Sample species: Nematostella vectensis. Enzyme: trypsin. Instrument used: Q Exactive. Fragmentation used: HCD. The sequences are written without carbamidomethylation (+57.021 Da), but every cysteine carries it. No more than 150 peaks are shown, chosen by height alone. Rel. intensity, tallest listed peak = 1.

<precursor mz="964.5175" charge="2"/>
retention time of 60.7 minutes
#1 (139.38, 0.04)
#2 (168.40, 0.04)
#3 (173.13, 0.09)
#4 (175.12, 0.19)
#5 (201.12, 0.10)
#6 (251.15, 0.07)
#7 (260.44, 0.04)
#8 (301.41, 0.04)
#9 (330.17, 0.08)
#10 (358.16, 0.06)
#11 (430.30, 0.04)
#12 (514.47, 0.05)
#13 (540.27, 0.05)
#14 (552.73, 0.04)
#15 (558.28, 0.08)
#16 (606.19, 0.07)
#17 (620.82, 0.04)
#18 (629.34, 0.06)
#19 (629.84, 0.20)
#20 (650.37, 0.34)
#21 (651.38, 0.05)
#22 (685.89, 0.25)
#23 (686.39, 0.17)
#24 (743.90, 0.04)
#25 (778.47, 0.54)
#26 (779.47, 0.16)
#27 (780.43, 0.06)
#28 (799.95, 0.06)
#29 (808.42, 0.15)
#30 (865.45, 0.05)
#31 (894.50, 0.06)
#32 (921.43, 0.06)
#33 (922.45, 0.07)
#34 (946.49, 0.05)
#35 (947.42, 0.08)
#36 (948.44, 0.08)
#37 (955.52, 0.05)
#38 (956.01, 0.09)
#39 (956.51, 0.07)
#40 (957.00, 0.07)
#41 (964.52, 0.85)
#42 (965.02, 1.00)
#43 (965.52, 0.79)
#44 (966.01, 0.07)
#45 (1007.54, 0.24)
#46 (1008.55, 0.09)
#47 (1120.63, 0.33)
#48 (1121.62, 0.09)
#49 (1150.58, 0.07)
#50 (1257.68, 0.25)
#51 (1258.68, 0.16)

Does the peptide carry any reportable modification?
None to report.

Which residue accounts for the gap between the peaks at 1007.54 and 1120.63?
A residue mass of 113.08, that of leucine or isoleucine (L/I), matches the observed gap of 113.09.

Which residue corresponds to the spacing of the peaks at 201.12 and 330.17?
The gap equals 129.05 and corresponds to glutamate (E), which has a residue mass of 129.04.

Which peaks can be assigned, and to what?
y1 +R (175.12), y5 (650.37), y6 +K (778.47), y8 +ND (1007.54), y9 +L (1120.63), y10 +H (1257.68), y10(2+) (629.34), y11(2+) +I (685.89), y13(2+) +LD (799.95), b2 +TV (201.12), b3 +E (330.17), b5 +LD (558.28), b7 +IH (808.42), b10 +LND (1150.58), y10-NH3(2+) (620.82), b5-H2O (540.27), a2 (173.13), a7 (780.43), prec-H2O(2+) (955.52), prec-NH3(2+) (956.01), prec(2+) (964.52), internal IH (251.15), internal ELD (358.16), y5 13C (651.38), y11(2+) 13C (686.39), y6 13C (779.47), prec-NH3(2+) 13C (956.51), prec(2+) 13C (965.02), prec(2+) 13C2 (965.52), prec(2+) 13C3 (966.01), y8 13C (1008.55), y10 13C (1258.68)

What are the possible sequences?
TVELDIHLNDKPIQHR [99%]

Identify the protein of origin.
Gelsolin-like domain-containing protein (NEMVEDRAFT_v1g158484, A7RGV0), residues 113 to 128.

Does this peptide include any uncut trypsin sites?
None.